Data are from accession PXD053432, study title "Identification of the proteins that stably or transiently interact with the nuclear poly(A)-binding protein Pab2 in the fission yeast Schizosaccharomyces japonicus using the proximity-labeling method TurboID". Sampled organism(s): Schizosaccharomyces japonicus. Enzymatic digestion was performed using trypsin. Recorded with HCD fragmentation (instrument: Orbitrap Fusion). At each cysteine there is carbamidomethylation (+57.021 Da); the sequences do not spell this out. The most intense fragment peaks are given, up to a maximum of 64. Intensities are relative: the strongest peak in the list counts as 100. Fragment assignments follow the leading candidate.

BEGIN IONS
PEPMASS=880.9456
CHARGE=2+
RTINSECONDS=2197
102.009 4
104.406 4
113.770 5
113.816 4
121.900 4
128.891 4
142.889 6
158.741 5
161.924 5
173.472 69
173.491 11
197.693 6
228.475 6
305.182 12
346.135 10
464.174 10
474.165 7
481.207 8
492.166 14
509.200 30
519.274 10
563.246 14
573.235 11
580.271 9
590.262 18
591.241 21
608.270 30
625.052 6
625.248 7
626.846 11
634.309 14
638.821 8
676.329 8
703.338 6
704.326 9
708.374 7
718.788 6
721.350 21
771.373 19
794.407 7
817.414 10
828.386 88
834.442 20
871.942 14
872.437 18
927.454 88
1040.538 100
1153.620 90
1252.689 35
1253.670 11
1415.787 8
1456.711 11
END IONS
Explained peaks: 305.182 = y(3) | 519.274 = y(5) | 634.309 = y(6) | 771.373 = y(7) | 828.386 = y(8) | 927.454 = y(9) | 1040.538 = y(10) | 1153.620 = y(11) | 1252.689 = y(12) | 626.846 = y(12)(2+) | 708.374 = y(13)(2+) | 346.135 = b(4) | 509.200 = b(5) | 608.270 = b(6) | 721.350 = b(7) | 834.442 = b(8) | 1456.711 = b(14) | 492.166 = b(5)-NH3 | 590.262 = b(6)-H2O | 591.241 = b(6)-NH3 | 703.338 = b(7)-H2O | 704.326 = b(7)-NH3 | 817.414 = b(8)-NH3 | 481.207 = a(5) | 580.271 = a(6) | 871.942 = p-H2O(2+) | 872.437 = p-NH3(2+)
Top candidate: SSGNYVIIVGHDVDTGK
Confidence in the match: 0.99
PTMs: none; Order not fixed by the main ion series: S1-N4, V13-D14, T15-K17